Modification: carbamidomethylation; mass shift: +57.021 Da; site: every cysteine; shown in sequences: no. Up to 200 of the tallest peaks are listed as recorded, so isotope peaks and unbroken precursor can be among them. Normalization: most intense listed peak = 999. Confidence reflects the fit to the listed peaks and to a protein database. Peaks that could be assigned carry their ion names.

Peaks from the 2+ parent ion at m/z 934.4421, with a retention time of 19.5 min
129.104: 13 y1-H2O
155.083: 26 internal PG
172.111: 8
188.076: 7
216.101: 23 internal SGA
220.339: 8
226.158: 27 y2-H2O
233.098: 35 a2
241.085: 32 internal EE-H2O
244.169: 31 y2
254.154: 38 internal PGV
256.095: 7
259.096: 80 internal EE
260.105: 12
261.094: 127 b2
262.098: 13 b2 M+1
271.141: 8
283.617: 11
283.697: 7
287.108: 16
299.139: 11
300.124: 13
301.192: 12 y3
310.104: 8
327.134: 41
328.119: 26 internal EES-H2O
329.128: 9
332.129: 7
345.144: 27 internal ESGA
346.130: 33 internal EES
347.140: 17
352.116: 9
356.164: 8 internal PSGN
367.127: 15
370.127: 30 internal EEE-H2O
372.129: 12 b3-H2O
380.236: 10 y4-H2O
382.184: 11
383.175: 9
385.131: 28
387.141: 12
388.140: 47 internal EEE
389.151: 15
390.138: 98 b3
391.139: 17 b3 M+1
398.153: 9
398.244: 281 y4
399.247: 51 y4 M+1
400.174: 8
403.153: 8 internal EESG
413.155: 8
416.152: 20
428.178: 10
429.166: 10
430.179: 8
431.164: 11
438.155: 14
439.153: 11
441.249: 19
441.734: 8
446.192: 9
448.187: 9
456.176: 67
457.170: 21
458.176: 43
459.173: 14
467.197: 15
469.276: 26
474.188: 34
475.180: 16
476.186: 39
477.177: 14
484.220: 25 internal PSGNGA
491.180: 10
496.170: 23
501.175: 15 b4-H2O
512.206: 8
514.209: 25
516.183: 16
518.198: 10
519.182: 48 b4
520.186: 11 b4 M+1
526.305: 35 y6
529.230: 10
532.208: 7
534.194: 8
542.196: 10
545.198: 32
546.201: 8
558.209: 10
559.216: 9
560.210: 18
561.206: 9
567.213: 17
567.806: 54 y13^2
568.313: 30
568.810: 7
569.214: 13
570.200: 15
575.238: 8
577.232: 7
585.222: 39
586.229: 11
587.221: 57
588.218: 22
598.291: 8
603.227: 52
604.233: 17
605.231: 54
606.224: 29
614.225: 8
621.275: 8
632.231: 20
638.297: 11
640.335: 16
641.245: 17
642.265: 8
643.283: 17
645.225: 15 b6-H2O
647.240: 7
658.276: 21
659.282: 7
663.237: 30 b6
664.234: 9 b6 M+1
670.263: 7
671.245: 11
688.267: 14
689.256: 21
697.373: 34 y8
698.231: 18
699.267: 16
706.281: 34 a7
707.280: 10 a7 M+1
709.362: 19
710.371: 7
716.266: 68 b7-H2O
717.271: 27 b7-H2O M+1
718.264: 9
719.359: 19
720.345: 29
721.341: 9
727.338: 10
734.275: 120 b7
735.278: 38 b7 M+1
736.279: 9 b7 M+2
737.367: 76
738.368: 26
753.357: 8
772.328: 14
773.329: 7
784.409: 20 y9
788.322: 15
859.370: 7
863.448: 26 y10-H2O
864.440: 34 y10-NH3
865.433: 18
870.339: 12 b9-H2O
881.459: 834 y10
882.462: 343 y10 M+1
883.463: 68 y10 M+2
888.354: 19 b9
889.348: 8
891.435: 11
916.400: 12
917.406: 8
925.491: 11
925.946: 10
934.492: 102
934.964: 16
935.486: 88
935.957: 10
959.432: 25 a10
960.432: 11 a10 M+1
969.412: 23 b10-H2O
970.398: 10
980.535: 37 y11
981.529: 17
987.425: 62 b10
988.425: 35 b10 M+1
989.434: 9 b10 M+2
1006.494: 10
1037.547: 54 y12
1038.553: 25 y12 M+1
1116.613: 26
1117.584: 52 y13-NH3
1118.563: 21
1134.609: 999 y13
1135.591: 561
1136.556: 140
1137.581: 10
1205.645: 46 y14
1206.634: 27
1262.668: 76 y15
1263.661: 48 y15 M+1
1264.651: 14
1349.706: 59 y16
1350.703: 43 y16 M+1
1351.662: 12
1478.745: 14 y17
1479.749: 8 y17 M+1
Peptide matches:
  MEEESGAPGVPSGNGAPGPK, 99%
Modified residues: none; Chemical formula: C77H122N22O30S; Intensity explained: 61%; Cleavages seen: 15 of 19; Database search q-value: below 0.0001; Protein: Heterogeneous nuclear ribonucleoprotein M (HNRNPM, P52272)

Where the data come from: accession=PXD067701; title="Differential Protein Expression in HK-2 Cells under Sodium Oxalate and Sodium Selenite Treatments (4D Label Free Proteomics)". The sample was prepared from Homo sapiens. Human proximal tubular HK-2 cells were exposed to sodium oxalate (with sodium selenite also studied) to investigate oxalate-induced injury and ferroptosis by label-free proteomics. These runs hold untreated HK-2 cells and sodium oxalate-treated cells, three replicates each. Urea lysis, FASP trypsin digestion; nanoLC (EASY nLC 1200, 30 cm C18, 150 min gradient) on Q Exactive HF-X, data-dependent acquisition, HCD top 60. Experimental condition: strain: HK-2; material: cells. The peptides result from digestion with trypsin. These are HCD spectra.